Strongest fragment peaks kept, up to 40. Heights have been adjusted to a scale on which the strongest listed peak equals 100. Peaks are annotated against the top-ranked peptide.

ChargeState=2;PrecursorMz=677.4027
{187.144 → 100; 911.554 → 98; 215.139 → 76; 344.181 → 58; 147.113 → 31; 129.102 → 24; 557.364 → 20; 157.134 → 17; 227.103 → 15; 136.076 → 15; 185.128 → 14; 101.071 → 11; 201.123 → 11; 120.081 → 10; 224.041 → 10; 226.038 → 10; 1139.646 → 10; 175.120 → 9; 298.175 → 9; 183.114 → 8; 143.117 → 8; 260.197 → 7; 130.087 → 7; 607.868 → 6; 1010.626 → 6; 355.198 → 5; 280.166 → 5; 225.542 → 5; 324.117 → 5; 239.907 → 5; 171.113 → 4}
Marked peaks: y1 +K 147.113 | y2 +I 260.197 | y5 +PSL 557.364 | y8 +PEK 911.554 | y9 +V 1010.626 | b2 +TL 215.139 | b3 +E 344.181 | y1-H2O 129.102 | y1-NH3 130.087 | a2 187.144 | internal-SL-H2O 183.114 | internal-SL 201.123 | internal-PE 227.103 | internal-PSL-H2O 280.166 | internal-PSL 298.175 | internal-PEK 355.198
Peptide matches:
  TLEVPEKPSLIK (confidence 99%)
PTMs: none | Elemental formula: C62H108N14O19 | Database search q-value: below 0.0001 | Taxon: Bacillus subtilis | Residues whose order the peaks leave open: T1-L2, P5-K7, P8-L10

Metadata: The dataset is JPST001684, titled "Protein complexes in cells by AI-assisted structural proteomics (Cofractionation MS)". Organism of origin: Bacillus subtilis subsp. subtilis str. 168. Sample conditions: strain: 168. Protease for the digest: trypsin. The experiment used Q Exactive as its mass spectrometer.